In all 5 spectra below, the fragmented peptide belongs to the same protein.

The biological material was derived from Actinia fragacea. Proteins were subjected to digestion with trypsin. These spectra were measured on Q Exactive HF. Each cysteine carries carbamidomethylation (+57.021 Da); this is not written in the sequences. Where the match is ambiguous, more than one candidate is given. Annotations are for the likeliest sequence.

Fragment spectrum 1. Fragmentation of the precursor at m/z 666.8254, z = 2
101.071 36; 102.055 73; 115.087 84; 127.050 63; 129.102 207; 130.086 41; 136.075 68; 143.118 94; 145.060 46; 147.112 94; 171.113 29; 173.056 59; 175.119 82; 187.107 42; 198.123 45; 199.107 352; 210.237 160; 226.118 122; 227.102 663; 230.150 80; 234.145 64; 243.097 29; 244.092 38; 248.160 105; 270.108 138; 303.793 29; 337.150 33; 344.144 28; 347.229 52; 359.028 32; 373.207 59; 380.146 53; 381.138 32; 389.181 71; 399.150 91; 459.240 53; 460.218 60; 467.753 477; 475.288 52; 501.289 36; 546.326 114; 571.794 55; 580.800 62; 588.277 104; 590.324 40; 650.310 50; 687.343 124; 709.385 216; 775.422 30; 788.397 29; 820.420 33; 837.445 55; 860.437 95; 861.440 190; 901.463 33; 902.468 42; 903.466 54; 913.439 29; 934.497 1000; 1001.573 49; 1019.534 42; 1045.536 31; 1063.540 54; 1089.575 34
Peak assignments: y1+ +K 147.112; y2+ +T 248.160; y3+ +V 347.229; y4+ +Q 475.288; y5+ +A 546.326; y6+ +Y 709.385; y7+ +Q 837.445; y8+ +P 934.497; y8++ 467.753; y9+ +E 1063.540; y10++ +P 580.800; b2+ +GD 173.056; b3+ +P 270.108; b4+ +E 399.150; y1-H2O+ 129.102; y1-NH3+ 130.086; y2-H2O+ 230.150; y7-NH3+ 820.420; y8-NH3++ 459.240; y9-H2O+ 1045.536; y10-H2O++ 571.794; b4-H2O+ 381.138; a2+ 145.060; int. PQ-CO 198.123; int. PE-CO 199.107; int. PQ 226.118; int. PE 227.102; int. PQY 389.181; int. PQYA 460.218; int. PQYAQ 588.277; int. PQYAQV 687.343; imm(Q) 101.071; imm(E) 102.055; imm(Y) 136.075
Top candidate: GDPEPQYAQVTK
Confidence in the match: 99%
Other candidates: nothing close

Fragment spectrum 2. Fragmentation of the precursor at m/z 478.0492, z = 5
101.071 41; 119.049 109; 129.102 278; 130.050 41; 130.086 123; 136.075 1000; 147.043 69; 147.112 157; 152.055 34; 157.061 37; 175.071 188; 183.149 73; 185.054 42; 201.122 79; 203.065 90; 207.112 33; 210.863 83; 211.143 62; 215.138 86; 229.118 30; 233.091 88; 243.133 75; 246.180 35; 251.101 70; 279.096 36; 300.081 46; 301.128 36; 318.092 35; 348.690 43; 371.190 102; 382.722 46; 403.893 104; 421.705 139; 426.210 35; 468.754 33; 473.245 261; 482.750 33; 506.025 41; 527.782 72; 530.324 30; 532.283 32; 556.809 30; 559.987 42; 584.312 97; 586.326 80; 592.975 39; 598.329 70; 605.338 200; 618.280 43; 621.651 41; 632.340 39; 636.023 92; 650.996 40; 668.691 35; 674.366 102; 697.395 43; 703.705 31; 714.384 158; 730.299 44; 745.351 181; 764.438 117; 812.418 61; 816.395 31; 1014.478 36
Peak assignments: y1+ +K 147.112; y2+ +V 246.180; y5+ +GNI 530.324; y7+ +PH 764.438; y7++ 382.722; y10++ +GYK 556.809; y11++ +P 605.338; y11+++ 403.893; y15+++ 559.987; y16+++ +D 598.329; y17+++ +I 636.023; y18+++ +D 674.366; b2+ +YD 279.096; b18++ 1014.478; y1-H2O+ 129.102; y1-NH3+ 130.086; a2+ 251.101; int. DS-CO 175.071; int. DS-H2O 185.054; int. DI-CO 201.122; int. DS 203.065; int. DI 229.118; int. DSD-H2O 300.081; int. DSD 318.092; imm(Y) 136.075
Top candidate: YDSDIDRPSKPGYKPHGNIVK
Confidence in the match: 99%
Other candidates: nothing close

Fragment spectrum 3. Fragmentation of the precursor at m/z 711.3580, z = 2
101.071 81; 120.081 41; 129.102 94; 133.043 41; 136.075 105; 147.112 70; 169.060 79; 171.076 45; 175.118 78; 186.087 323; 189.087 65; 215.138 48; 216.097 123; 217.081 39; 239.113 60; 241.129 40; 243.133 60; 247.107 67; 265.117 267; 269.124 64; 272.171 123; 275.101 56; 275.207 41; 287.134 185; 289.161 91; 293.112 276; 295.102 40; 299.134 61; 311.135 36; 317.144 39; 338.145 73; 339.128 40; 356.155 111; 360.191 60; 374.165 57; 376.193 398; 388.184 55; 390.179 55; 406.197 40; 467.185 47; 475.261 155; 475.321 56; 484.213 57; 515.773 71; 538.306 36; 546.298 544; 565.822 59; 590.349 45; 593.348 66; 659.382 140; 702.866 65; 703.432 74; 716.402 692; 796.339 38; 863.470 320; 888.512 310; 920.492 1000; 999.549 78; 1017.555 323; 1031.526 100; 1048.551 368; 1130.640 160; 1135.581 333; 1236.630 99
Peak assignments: y1+ +R 175.118; y3+ +GG 289.161; y4+ +S 376.193; y5+ +V 475.261; y6+ +A 546.298; y7+ +I 659.382; y8+ +G 716.402; y9+ +F 863.470; y10+ +G 920.492; y11+ +Q 1048.551; y12+ +S 1135.581; y13+ +T 1236.630; b2+ +AN 186.087; b3+ +T 287.134; b4+ +S 374.165; y11-NH3+ 1031.526; y11-H2O++ 515.773; b2-NH3+ 169.060; b3-H2O+ 269.124; b4-H2O+ 356.155; b5-H2O+ 484.213; int. TS-H2O 171.076; int. TS 189.087; int. NT 216.097; int. TSQ-H2O 299.134; int. TSQ 317.144; int. QGFG 390.179; imm(Q) 101.071; imm(F) 120.081
Top candidate: ANTSQGFGIAVSGGR
Confidence in the match: 99%
Other candidates: nothing close

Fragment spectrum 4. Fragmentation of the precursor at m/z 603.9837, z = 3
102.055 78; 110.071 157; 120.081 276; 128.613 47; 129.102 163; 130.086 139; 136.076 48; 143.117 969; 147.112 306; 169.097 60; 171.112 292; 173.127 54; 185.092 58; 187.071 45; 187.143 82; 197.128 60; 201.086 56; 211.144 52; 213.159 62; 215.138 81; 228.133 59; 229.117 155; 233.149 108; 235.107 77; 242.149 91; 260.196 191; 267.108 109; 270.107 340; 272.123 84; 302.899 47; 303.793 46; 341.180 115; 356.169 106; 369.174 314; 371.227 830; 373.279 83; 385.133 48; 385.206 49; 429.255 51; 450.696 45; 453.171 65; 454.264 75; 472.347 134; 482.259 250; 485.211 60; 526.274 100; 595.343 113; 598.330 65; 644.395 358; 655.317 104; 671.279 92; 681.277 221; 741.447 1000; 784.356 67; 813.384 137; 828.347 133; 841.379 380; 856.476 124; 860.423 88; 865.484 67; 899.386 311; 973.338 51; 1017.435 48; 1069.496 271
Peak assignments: y1+ +K 147.112; y2+ +L 260.196; y3+ +I 373.279; y3++ 187.143; y4+ +V 472.347; y6+ +GD 644.395; y7+ +P 741.447; y7++ 371.227; y8+ +D 856.476; b2+ +GL 171.112; b3+ +A 242.149; b5+ +FH 526.274; b6+ +E 655.317; b8+ +GE 841.379; b10+ +LD 1069.496; y1-H2O+ 129.102; y1-NH3+ 130.086; a2+ 143.117; a8+ 813.384; int. EG 187.071; int. VI 213.159; int. LD 229.117; int. HE 267.108; int. DPG 270.107; int. GDV 272.123; int. AFH 356.169; int. PGDV 369.174; int. DPGD 385.133; int. GDVI 385.206; int. HEGE 453.171; int. PGDVI 482.259; int. AFHE 485.211; int. PGDVIL 595.343; imm(E) 102.055; imm(H) 110.071; imm(F) 120.081
Top candidate: GLAFHEGELDPGDVILK
Confidence in the match: 99%
Other candidates: nothing close

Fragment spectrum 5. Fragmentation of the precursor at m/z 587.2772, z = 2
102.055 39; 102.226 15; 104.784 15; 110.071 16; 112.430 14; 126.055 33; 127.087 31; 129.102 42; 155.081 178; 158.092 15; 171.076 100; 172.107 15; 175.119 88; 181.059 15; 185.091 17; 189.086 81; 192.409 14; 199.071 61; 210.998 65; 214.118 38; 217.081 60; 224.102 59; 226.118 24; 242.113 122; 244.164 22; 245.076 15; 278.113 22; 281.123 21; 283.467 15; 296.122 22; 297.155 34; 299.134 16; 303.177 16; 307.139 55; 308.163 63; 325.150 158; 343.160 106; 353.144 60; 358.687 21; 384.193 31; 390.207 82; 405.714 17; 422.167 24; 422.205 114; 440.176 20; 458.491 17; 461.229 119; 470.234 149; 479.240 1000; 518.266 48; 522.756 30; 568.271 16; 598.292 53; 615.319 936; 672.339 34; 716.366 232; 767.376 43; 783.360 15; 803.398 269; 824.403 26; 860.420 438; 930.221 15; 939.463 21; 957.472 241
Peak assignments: y1+ +R 175.119; y2+ +Q 303.177; y3+ +S 390.207; y4+ +Q 518.266; y5+ +P 615.319; y5++ 308.163; y6+ +T 716.366; y6++ 358.687; y7+ +S 803.398; y8+ +G 860.420; y9+ +P 957.472; y9++ 479.240; y10++ +S 522.756; b2+ +ES 217.081; y1-NH3+ 158.092; y5-NH3+ 598.292; y9-H2O+ 939.463; y9-H2O++ 470.234; b2-H2O+ 199.071; b3-H2O+ 296.122; b4-H2O+ 353.144; b5-H2O+ 440.176; a1+ 102.055; a2+ 189.086; int. PG-CO 127.087; int. PG 155.081; int. SP 185.091; int. SPG-H2O 224.102; int. PQ 226.118; int. SPG 242.113; int. PGST 343.160; int. PGSTPQ 568.271
Top candidate: ESPGSTPQSQR
Confidence in the match: 99%
Other candidates: nothing close

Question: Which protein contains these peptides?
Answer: Tight junction protein ZO-1-like isoform X1 (LOC116307187, A0A6P8J083, Actinia tenebrosa).